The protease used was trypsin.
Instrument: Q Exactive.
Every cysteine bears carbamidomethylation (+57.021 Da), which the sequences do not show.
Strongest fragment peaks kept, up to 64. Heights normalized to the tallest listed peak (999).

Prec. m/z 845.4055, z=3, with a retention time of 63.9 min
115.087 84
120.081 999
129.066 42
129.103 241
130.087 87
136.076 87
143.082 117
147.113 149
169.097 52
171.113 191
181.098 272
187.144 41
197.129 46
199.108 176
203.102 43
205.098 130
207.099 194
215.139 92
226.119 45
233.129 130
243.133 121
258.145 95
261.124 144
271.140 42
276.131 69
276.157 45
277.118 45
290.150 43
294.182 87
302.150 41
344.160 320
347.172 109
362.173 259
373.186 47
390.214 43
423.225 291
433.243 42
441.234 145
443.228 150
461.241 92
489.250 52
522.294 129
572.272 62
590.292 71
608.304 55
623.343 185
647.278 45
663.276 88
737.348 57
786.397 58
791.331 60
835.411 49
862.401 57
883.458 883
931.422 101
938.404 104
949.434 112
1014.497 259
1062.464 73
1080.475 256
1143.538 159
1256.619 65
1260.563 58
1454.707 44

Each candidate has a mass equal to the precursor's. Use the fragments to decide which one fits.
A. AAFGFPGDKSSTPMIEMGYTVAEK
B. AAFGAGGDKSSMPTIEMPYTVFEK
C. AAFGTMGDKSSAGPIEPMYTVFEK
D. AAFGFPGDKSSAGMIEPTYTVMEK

Result: B, AAFGAGGDKSSMPTIEMPYTVFEK. The b and y ion matches total 5 for A, 19 for B, 13 for C and 5 for D.

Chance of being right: 0.99
Marked peaks:
115.087 → a2
120.081 → imm F
129.066 → int. GA
129.103 → y1-H2O
130.087 → y1-NH3
136.076 → imm Y
143.082 → b2
147.113 → y1
171.113 → int. PT-CO
181.098 → int. PT-H2O
187.144 → int. TI-CO
197.129 → int. TI-H2O
199.108 → int. PT
205.098 → int. FG
215.139 → int. TI
233.129 → int. PY-CO
243.133 → int. IE
258.145 → y2-H2O
261.124 → int. PY
276.157 → y2
277.118 → int. FE
290.150 → b3
344.160 → int. PYT-H2O
347.172 → b4
362.173 → int. PYT
423.225 → y3
441.234 → int. PTIE
461.241 → int. PYTV
522.294 → y4
572.272 → y9++
608.304 → int. PYTVF
623.343 → y5
647.278 → b8
737.348 → int. PYTVFE
786.397 → y6
862.401 → b10
883.458 → y7
931.422 → b11-H2O
949.434 → b11
1014.497 → y8
1062.464 → b12-H2O
1080.475 → b12
1143.538 → y9
1256.619 → y10
1260.563 → b14-H2O
1454.707 → y12